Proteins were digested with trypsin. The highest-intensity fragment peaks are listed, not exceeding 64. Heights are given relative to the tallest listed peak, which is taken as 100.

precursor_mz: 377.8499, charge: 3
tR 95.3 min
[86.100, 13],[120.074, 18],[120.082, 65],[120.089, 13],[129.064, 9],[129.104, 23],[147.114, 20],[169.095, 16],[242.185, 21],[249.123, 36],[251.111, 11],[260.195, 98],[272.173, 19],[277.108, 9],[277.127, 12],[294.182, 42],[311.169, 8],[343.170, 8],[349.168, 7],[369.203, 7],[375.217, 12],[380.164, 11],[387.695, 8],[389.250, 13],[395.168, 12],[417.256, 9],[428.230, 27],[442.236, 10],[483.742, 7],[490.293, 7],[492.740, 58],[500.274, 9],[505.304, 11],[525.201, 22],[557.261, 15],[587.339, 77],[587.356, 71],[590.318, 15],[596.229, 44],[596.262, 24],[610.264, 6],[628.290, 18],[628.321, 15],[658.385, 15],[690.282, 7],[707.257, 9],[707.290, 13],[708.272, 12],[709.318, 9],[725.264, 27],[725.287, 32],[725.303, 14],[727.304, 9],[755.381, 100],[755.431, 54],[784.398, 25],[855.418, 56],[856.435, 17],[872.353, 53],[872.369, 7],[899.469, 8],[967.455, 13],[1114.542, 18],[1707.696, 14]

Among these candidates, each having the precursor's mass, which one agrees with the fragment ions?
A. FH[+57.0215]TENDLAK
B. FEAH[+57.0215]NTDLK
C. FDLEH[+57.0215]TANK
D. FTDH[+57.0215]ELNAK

The answer is FEAH[+57.0215]NTDLK, option B. Looking at matched b and y ions, we get 2 for A, 8 for B, 2 for C and 3 for D.

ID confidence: 85%
Assignments: 260.195 is y2; 120.082 is imm. F; 492.740 is y8^2; 855.418 is y7; 872.353 is b7; 249.123 is a2; 784.398 is y6; 525.201 is internal H[+57.0215]NTD; 242.185 is y2-H2O; 147.114 is y1; 590.318 is y5; 967.455 is y8-NH3; 395.168 is internal EAH[+57.0215]; 375.217 is y3; 483.742 is y8-H2O^2